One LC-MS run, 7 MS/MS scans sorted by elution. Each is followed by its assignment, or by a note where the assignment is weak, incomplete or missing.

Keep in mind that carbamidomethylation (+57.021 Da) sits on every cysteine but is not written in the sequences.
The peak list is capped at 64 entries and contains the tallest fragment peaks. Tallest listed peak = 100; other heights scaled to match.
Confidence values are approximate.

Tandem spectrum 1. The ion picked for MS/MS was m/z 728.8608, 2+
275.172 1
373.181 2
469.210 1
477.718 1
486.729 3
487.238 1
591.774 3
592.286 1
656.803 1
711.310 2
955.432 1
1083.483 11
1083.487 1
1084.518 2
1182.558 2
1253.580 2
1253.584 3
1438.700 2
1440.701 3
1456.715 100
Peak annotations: 275.172: y3 +AGK; 1084.518: y11; 373.181: b3 +RTD; 955.432: b9; 1083.483: b10 +Q; 1182.558: b11 +V; 591.774: b11++; 1253.584: b12 +A; 469.210: b9-H2O++; 1456.715: parent
Sequence: RTDHGETSAQVAGK
Certainty: 0.90
Error: +0.3 ppm | Intensity explained: 88% | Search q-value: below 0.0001

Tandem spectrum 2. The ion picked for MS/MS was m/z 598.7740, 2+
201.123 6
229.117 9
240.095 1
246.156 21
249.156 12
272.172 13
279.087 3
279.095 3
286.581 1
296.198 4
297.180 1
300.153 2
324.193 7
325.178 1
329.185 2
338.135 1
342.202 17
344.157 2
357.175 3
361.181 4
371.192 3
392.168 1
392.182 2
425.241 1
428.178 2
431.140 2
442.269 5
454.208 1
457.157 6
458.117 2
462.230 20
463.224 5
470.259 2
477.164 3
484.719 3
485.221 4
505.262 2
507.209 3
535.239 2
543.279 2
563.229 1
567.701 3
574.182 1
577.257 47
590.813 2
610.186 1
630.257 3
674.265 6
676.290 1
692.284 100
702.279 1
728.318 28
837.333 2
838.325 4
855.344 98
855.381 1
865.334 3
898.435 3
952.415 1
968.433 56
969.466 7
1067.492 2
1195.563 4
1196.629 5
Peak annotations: 246.156: y2 +AR; 361.181: y3 +D; 462.230: y4 +T; 577.257: y5 +D; 692.284: y6 +D; 855.344: y7 +Y; 428.178: y7++; 968.433: y8 +L; 484.719: y8++; 1067.492: y9 +V; 229.117: b2 +EV; 342.202: b3 +L; 505.262: b4 +Y; 344.157: y3-NH3; 674.265: y6-H2O; 338.135: y6-NH3++; 837.333: y7-H2O; 838.325: y7-NH3; 324.193: b3-H2O; 201.123: a2; 279.095: int(YD); 392.182: int(LYD); 507.209: int(LYDD); 485.221: y8++ isotope
Sequence: EVLYDDTDAR
Certainty: 0.99
Error: -1.9 ppm | Intensity explained: 74% | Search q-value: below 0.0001
Apparently also in the isolation window: VEAGIPEDDPR, charge 2, m/z 599.29; its peaks: 272.172: y2; 300.153: b3; 357.175: b4; 470.259: b5; 728.318: y6; 969.466: y9

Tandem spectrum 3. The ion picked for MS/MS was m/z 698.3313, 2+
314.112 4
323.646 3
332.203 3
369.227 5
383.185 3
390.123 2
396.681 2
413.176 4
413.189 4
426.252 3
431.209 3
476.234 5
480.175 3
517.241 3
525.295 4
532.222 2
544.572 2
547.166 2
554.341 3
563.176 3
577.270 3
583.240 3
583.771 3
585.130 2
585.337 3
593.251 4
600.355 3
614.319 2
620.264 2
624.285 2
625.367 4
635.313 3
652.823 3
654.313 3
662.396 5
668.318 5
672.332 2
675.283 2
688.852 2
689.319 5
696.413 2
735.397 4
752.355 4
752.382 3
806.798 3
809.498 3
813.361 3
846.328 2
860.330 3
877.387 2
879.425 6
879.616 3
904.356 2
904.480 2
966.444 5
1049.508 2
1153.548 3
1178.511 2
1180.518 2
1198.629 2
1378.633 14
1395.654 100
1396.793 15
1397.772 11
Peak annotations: 476.234: y4; 879.425: y7 +QFQ; 966.444: y8 +S; 517.241: b4; 396.681: b6++ +QF; 1178.511: b9 +QEE; 431.209: y7-H2O++; 413.176: b3-NH3; 689.319: parent-H2O++; 1395.654: parent
Sequence: KDWSQFQEEAK
Certainty: 0.90
Error: +1.0 ppm | Intensity explained: 42% | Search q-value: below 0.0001

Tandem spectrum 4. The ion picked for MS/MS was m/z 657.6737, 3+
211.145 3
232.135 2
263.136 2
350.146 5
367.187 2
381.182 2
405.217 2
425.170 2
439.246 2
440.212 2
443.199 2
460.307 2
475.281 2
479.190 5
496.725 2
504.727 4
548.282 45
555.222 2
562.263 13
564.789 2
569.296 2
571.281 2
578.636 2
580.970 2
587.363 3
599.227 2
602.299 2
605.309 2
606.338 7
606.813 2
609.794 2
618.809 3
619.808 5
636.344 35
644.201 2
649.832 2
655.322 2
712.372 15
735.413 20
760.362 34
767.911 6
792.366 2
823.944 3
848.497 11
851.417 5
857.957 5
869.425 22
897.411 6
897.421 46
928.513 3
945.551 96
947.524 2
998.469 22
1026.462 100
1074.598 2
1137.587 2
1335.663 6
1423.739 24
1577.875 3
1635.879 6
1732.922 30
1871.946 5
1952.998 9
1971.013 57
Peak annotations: 636.344: y5; 735.413: y6 +V; 848.497: y7 +L; 945.551: y8 +P; 1074.598: y9 +E; 606.338: y10++ +H; 1423.739: y12 +PD; 712.372: y12++; 851.417: y14++ +YD; 548.282: b4; 760.362: b6 +PD; 897.421: b7 +H; 1026.462: b8 +E; 562.263: b9++ +P; 618.809: b10++ +L; 1335.663: b11 +V; 928.513: y8-NH3; 655.322: y11-NH3++; 440.212: b7-H2O++; 504.727: b8-H2O++; 609.794: b10-H2O++; 869.425: a7; 998.469: a8; 1971.013: parent; 211.145: int(PL); 350.146: int(PDH); 479.190: int(PDHE)
Sequence: LRYDPDHEPLVYLQGR
Certainty: 0.99
Error: -0.9 ppm | Intensity explained: 82% | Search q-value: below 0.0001

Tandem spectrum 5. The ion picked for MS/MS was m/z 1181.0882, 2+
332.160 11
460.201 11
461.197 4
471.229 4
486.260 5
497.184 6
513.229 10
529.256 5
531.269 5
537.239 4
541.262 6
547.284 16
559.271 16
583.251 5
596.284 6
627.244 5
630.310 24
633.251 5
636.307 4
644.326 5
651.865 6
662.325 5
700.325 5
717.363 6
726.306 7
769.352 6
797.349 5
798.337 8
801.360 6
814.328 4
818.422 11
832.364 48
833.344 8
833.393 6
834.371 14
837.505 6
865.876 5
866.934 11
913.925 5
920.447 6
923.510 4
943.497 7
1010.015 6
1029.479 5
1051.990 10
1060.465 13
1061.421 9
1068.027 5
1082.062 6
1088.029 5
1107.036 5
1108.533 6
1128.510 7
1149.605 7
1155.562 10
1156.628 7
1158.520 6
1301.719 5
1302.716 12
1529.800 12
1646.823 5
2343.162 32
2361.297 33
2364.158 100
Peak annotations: 1301.719: y12; 1529.800: y14 +PM; 460.201: b5; 559.271: b6 +V; 630.310: b7 +A; 832.364: b9 +SD; 1060.465: b11 +PM; 541.262: b6-H2O
Sequence: TGTAEVASDPMPPNASDSFIILK
Certainty: 0.60

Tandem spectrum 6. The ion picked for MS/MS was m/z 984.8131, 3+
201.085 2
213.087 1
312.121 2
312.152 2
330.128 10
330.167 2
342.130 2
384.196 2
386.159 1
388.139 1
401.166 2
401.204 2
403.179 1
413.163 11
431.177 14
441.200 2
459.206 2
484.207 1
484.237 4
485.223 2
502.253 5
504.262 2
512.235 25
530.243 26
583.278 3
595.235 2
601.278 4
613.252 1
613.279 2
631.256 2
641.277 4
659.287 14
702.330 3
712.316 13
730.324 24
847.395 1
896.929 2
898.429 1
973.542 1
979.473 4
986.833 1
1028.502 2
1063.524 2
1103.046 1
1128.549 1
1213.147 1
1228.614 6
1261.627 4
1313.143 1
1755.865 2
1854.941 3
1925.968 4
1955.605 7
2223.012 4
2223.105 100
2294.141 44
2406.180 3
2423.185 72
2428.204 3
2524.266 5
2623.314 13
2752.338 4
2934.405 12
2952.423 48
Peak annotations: 1228.614: y11; 1755.865: y16; 1854.941: y17 +V; 1925.968: y18 +A; 1063.524: y20++ +AE; 2223.105: y21 +P; 2294.141: y22 +A; 2423.185: y23 +E; 1261.627: y24++ +V; 2623.314: y25 +T; 2752.338: y26 +E; 201.085: b2 +AE; 330.128: b3 +E; 431.177: b4 +T; 530.243: b5 +V; 659.287: b6 +E; 730.324: b7 +A; 1103.046: y21-H2O++; 2406.180: y23-NH3; 312.121: b3-H2O; 413.163: b4-H2O; 512.235: b5-H2O; 641.277: b6-H2O; 712.316: b7-H2O; 403.179: a4; 502.253: a5; 702.330: a7; 2952.423: parent; 312.152: int(ETV-H2O); 330.167: int(ETV); 401.204: int(TVEA); 459.206: int(EETV)
Sequence: AEETVEAPAEAVAEIVDTPAMAEERPAR
Certainty: 0.90
Error: -0.3 ppm | Intensity explained: 85% | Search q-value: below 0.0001

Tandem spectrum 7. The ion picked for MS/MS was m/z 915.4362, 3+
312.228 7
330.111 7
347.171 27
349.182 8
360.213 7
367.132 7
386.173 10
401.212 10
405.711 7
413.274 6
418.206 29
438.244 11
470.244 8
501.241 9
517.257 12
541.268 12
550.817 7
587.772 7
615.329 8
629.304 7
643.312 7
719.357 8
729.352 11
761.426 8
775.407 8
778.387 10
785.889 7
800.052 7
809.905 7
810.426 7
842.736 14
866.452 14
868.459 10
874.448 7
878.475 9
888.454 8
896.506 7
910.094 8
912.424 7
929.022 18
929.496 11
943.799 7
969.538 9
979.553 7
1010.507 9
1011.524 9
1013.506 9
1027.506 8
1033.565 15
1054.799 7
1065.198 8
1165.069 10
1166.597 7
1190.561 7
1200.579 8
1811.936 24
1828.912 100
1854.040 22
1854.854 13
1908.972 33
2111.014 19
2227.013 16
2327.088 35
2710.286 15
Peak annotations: 866.452: y8; 785.889: y14++; 1811.936: y17 +AGI; 1908.972: y18 +P; 2111.014: y20 +SD; 2327.088: y22 +TD; 800.052: y23+++ +A; 842.736: y24+++ +Q; 347.171: b3 +FAQ; 418.206: b4 +A; 1190.561: y23-H2O++; 501.241: b5-H2O; 470.244: int(PAGIM)
Sequence: FAQATDSDPAGIMDTLMLGSPEHALR
Certainty: 0.90
Error: -2.8 ppm | Intensity explained: 29% | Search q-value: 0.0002

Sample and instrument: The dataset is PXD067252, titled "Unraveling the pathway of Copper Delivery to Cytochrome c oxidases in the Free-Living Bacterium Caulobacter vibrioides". Organism of origin: Caulobacter vibrioides NA1000. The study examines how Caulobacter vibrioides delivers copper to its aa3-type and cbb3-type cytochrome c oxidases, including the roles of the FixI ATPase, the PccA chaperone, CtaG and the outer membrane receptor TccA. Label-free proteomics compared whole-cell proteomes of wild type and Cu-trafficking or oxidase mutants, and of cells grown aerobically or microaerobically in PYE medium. Sample conditions: strain: NA1000; material: whole cells. Peptides were generated by digestion with trypsin. Analysis was carried out on timsTOF Pro.